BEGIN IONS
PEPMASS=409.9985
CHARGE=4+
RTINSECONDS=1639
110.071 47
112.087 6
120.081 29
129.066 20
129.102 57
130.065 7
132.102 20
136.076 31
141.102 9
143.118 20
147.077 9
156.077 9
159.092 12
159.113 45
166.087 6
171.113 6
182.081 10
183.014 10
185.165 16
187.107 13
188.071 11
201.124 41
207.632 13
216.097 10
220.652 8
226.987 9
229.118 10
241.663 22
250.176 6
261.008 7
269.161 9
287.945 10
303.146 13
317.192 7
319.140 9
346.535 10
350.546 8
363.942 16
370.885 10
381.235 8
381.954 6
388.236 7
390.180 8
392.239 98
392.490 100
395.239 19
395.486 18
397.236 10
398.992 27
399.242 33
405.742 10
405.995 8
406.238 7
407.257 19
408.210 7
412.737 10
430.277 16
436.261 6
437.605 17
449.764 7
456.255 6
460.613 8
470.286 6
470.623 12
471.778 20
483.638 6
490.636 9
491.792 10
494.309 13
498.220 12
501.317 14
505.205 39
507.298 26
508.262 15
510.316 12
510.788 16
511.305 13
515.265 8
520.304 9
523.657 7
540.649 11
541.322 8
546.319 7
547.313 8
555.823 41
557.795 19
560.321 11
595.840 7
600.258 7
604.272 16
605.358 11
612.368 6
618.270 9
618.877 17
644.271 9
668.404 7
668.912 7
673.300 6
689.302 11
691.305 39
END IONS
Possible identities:
1. TRRIPAEGRVALARA (99%)
Backbone bonds with an ion: 10 of 14 | Taxon: Homo sapiens
Annotation: 112.087 [imm. R-NH3], 207.632 [b3++], 317.192 [y3], 346.535 [b9+++], 370.885 [y11+++], 397.236 [b3-NH3], 405.742 [precursor-NH3++++], 405.995 [precursor-NH3++++ M+1], 407.257 [y8++], 412.737 [b7++], 430.277 [y4], 460.613 [y13+++], 471.778 [y9++], 501.317 [y5], 507.298 [y10++], 510.316 [b4-NH3], 510.788 [b9-NH3++], 547.313 [y11-NH3++], 555.823 [y11++], 560.321 [b10-NH3++], 595.840 [b11-NH3++], 612.368 [y12++]

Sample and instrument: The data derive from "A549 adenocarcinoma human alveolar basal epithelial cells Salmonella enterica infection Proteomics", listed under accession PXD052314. Organisms in this study: Escherichia coli and Homo sapiens. Sample conditions: strain: A549; material: cells. The samples were not digested with a protease. How were the spectra acquired? On Orbitrap Exploris 480, using HCD.